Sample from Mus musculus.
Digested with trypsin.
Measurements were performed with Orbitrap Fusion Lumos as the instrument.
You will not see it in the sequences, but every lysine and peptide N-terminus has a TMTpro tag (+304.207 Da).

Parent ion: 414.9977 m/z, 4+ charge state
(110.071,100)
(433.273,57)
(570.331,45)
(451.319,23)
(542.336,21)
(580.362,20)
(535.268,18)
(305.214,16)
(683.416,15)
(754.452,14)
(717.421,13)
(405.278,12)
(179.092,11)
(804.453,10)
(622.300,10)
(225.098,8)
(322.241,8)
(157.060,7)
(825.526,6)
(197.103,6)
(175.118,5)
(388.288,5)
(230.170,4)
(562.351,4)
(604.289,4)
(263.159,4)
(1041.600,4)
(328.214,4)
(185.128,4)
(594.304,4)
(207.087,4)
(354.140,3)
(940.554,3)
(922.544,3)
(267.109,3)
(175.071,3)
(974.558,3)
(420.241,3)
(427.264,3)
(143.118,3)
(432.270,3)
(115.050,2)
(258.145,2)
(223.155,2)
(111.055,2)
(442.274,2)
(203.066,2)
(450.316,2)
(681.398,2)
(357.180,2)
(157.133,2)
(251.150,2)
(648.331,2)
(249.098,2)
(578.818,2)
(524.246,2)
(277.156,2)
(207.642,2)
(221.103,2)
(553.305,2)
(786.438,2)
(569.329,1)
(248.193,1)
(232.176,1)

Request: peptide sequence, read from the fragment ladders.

The precursor sits at m/z 414.9977 with charge 4+, so the neutral mass is 1655.962 Da.

For the y series, read from the C-terminus and start from water plus a proton (19.018):
y1 451.319: +432.301 = K(+304.21)
y2 580.362: +129.043 = E
y3 717.421: +137.059 = H
y4 804.453: +87.032 = S
y6 974.558: +170.105 = a gap that fits A + V, or G + L/I (order open)
Between the last y ion and the whole peptide (MH+): 682.41 = a gap (residues unknown)

b ions, from the N-terminus, starting at a proton (1.007):
b1 433.273: +432.266 = Q with the terminal +304.21
b2 570.331: +137.058 = H
b3 683.416: +113.085 = L/I
b4 754.452: +71.036 = A
b6 940.554: +186.102 = a gap that fits S + V (order open)
MH+ less water exceeds the last b ion by 698.40, corresponding to a gap (residues unknown)

Between the cleavages of b 754.452 and y 804.453, by the precursor mass: 99.07 = V

The spectrum is assigned to QHLAVSHEK, calculated mass 1655.960 Da. Note that the steps do not separate L from I.

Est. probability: 99%
Assigned peaks: immonium H = 110.071, b1 = 433.273, b2 = 570.331, y1 = 451.319, a2 = 542.336, y2 = 580.362, intact tag = 305.214, b3 = 683.416, b4 = 754.452, y3 = 717.421, a1 = 405.278, y4 = 804.453, int. SH = 225.098, int. SH-CO = 197.103, y2-H2O = 562.351, int. LA = 185.128, int. SH-H2O = 207.087, int. SHE = 354.140, b6 = 940.554, b6-H2O = 922.544, int. HE = 267.109, y6 = 974.558, b5^2 = 427.264, int. AVS = 258.145, int. HL-CO = 223.155, int. LA-CO = 157.133, int. HL = 251.150, int. HE-H2O = 249.098, b2-NH3^2 = 277.156, b2-NH3 = 553.305, y4-H2O = 786.438